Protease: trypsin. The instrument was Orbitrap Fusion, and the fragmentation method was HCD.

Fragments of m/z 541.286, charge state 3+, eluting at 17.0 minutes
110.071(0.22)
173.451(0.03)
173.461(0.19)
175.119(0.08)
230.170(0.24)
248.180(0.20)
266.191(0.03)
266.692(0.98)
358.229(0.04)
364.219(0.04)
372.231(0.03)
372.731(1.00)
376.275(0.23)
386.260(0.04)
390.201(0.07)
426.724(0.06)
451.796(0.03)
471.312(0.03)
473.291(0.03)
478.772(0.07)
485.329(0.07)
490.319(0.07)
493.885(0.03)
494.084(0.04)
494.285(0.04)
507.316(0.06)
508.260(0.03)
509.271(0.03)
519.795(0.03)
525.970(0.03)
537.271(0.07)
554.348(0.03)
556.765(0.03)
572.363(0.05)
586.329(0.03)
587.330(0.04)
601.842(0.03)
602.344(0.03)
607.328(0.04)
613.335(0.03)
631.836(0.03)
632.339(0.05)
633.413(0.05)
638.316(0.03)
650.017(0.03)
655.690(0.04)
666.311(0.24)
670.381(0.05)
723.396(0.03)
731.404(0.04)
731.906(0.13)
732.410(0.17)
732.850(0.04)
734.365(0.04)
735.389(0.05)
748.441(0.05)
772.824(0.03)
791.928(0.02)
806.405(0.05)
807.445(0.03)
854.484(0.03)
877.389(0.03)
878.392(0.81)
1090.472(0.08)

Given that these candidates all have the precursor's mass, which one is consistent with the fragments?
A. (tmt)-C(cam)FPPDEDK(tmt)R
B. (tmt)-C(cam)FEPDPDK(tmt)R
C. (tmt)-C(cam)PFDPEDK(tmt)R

(tmt)-C(cam)FEPDPDK(tmt)R, candidate B. Looking at matched b and y ions, we get 5 for A, 9 for B and 4 for C.

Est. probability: 90%
Peaks accounted for: y4(2+) 372.73, y2(2+) 266.69, b5 878.39, b3 666.31, cleaved tag 230.17, b7 1090.47, y1 175.12, y6(2+) 478.77, b2 537.27, b1 390.20, y4-NH3(2+) 364.22, a3 638.32, DK(tmt) internal 473.29, a2 509.27